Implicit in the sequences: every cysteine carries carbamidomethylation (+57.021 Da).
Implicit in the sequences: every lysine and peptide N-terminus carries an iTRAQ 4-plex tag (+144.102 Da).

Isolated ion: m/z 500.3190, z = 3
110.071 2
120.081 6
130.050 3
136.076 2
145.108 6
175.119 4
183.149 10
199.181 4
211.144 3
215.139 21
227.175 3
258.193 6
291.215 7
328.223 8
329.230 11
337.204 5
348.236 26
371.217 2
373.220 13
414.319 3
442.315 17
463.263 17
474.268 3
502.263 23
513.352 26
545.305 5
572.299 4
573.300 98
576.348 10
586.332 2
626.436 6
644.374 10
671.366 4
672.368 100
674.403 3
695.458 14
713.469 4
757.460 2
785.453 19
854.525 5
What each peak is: 291.215 [y1], 348.236 [y2], 463.263 [y3], 576.348 [y4], 337.204 [y5^2], 329.230 [b2], 442.315 [b3], 513.352 [b4], 626.436 [b5], 713.469 [b6], 695.458 [b6-H2O], 414.319 [a3], 145.108 [whole tag]
Top candidate: ALIAISIPLDGK
Assignment confidence: near certain
Modifications: only the fixed ones
Monoisotopic mass: 1497.9374 Da
Precursor error: -1.5 ppm
Intensity explained: 29%
Source protein: Radial spoke head 14 homolog (Rsph14, Q9D3W1)
Residues: 211-222
Organism: Mus musculus
Residues the ladder does not order: A1-L2

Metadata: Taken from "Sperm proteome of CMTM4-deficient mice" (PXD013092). This one is from Mus musculus. Conditions of this sample: material: sperm; itraq mix: Cmtm4 knockout and wild type. Proteins were subjected to digestion with trypsin. Mass spectrometer: Q Exactive.